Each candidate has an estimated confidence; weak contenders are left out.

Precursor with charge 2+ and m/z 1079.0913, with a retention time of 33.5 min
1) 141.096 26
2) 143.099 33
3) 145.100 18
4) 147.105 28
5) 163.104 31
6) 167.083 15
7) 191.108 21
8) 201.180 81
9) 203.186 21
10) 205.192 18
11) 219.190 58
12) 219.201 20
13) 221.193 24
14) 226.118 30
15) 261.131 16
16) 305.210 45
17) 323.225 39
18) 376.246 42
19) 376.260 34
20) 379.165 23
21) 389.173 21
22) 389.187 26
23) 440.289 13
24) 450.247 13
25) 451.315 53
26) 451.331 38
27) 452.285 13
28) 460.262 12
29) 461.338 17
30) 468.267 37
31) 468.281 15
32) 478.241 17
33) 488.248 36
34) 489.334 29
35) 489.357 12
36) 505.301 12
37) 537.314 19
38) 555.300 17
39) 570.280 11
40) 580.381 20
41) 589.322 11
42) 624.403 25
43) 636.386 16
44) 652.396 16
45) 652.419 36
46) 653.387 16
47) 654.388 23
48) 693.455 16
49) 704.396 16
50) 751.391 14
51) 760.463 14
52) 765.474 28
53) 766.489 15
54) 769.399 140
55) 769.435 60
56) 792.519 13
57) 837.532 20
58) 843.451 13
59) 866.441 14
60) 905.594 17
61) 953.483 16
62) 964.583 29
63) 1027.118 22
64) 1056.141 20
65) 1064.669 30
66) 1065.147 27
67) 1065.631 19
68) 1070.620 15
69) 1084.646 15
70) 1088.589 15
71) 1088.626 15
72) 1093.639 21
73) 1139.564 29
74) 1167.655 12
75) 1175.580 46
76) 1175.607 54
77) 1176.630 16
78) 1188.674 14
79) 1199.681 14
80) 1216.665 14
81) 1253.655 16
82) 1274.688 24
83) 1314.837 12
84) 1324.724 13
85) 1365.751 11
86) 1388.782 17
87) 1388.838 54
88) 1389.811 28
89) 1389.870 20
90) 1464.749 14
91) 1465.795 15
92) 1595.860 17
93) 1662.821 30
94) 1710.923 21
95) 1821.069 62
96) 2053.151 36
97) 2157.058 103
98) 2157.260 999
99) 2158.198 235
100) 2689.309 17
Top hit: (itraq8)-YSVDPSGEILVLEK(itraq8) (prob. 0.90)
Chemical formula: C84[13C]14H161N21[15N]2O30
Monoisotopic mass: 2156.2190 Da
Error: -23.6 ppm
Explained intensity: 12%
Bond coverage: 11 of 13
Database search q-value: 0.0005
Measured neutral mass: 2156.168 Da
Matched peaks:
y1	451.32
y3	693.46
y4	792.52
y5	905.59
y10	1388.84
b1	468.28
b2	555.30
b3	654.39
b4	769.40
b5	866.44
b6	953.48
b8	1139.56
b4-H2O	751.39
a1	440.29
precursor-NH3^2+	1070.62

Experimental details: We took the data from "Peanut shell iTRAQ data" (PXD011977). The sample comes from Arachis hypogaea. Sample conditions: run type: fraction series; material: shell; extract: high-pH reversed-phase peptide fraction; itraq channels: mixed treatment conditions. The digest was prepared with trypsin. MS used: TripleTOF 5600.